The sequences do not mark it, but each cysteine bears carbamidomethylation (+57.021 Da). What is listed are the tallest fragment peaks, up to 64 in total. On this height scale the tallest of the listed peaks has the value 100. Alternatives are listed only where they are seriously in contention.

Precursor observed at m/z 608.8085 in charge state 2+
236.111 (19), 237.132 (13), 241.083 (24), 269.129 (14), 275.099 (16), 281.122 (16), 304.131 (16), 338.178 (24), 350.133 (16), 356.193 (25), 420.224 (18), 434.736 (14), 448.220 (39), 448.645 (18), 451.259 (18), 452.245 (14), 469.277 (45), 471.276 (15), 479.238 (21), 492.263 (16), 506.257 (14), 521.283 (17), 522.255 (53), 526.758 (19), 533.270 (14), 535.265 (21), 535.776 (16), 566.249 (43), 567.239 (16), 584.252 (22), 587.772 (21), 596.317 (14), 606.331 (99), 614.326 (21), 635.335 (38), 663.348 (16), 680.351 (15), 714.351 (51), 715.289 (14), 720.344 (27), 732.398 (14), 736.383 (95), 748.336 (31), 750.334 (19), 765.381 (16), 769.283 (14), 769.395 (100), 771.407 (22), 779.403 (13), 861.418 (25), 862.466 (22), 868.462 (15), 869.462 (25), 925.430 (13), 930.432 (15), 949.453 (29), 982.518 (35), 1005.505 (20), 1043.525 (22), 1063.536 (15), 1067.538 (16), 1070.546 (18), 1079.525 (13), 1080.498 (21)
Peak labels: y6 = 769.395; y5 = 606.331; y4 = 469.277; b4 = 448.220; y8 = 982.518; b6 = 748.336; a6 = 720.344; y3 = 356.193; b7 = 861.418; y3-H2O = 338.178; b9-H2O = 1043.525; y9^2 = 535.265; y9-NH3^2 = 526.758; a4 = 420.224; y4-H2O = 451.259; y7 = 868.462; b8-H2O = 930.432; y7^2 = 434.736
Best match: FSNVYHLSIH, 99%
Modified residues: none | Molecular formula: C57H81N15O15 | Monoisotopic mass: 1215.6037 Da | Error: -1.0 ppm | Backbone bonds with an ion: 7 of 9 | Protein: PITH domain-containing protein 1 (PITHD1, Q9GZP4) | Protein positions: 146-155

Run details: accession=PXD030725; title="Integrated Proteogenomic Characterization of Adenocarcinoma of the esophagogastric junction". Organism of origin: Homo sapiens. Sample conditions: material: esophagogastric junction tissue. enzyme=trypsin. The mass spectrometer used for acquisition was autoflex.